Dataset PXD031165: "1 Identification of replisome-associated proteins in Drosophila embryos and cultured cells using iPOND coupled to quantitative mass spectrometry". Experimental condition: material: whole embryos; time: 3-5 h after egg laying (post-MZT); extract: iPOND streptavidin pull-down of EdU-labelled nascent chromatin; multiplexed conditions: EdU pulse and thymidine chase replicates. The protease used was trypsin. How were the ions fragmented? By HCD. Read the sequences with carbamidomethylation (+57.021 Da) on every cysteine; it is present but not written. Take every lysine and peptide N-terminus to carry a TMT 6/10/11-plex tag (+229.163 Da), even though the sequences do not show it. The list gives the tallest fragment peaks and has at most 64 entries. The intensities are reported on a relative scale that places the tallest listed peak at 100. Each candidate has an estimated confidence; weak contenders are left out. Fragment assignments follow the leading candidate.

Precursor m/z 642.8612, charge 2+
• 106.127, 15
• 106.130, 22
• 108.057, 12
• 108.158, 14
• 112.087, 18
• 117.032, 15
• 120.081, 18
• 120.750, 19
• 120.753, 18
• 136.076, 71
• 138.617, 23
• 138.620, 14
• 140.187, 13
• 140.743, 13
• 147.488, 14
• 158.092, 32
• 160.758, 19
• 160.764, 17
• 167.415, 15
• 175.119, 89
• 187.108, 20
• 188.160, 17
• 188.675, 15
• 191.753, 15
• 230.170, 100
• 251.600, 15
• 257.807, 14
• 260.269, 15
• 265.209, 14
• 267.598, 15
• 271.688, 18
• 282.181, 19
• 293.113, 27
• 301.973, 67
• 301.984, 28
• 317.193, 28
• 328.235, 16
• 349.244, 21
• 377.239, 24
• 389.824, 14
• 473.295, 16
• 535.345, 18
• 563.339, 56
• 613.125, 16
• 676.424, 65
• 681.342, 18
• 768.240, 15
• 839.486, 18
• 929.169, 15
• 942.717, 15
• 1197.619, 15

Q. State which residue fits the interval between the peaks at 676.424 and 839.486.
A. Observed difference: 163.062. Matching residue: tyrosine (Y). Residue mass: 163.063.

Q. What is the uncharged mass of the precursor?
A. Take the m/z, subtract 1.00728, multiply what remains by 2, and you get 1283.708 Da.

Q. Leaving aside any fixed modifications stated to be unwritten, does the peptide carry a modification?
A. Modifications to report: none.

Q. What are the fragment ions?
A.
- 175.119: y1+ +R
- 317.193: y3+ +AA
- 377.239: b1+ +F
- 563.339: b3+ +VS
- 676.424: b4+ +L
- 839.486: b5+ +Y
- 158.092: y1-NH3+
- 349.244: a1+
- 535.345: a3+
- 112.087: imm R-NH3
- 120.081: imm F
- 136.076: imm Y
- 230.170: cleaved tag

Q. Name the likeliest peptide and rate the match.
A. {"FVSLYEAAR": "near certain"}

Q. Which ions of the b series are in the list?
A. b1, b3, b4 and b5.